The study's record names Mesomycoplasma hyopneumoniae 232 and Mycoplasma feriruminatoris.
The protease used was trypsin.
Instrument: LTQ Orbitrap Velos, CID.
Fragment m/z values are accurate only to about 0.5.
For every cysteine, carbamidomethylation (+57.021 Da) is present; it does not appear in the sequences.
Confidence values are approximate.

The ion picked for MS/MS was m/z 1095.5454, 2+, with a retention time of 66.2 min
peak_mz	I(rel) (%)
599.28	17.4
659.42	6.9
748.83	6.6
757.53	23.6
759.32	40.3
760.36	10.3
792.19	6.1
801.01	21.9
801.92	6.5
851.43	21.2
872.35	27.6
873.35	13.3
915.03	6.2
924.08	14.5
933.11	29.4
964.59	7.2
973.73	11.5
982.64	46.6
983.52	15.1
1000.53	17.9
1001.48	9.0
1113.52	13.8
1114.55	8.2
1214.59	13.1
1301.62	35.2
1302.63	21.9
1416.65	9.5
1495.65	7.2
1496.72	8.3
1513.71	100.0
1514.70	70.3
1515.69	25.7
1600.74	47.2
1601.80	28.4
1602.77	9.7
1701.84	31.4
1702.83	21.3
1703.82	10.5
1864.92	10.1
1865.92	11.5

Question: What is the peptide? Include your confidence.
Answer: {"IIVYTSPDSTLQICGHEEK": "99%"}

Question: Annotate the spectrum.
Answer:
ion	m/z
y5	599.28
b6-H2O	659.42
y13(2+)	757.53
y6	759.32
y6 13C	760.36
y14(2+)	801.01
y15(2+)	851.43
y7	872.35
y7 13C	873.35
y16-H2O(2+)	924.08
y16(2+)	933.11
y17(2+)	982.64
y8	1000.53
y8 13C	1001.48
y9	1113.52
y9 13C	1114.55
y10	1214.59
y11	1301.62
y11 13C	1302.63
y12	1416.65
y13-H2O	1495.65
y13-NH3	1496.72
y13	1513.71
y13 13C	1514.70
y14	1600.74
y14 13C	1601.80
y15	1701.84
y15 13C	1702.83
y16	1864.92
y16 13C	1865.92

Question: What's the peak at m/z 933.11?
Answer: The ion y16(2+) accounts for m/z 933.11: the last 16 residues (YTSPDSTLQICGHEEK), charge 2+.

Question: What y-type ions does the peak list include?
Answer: y5, y6, y7, y8, y9, y10, y11, y12, y13, y14, y15, y16 and y17.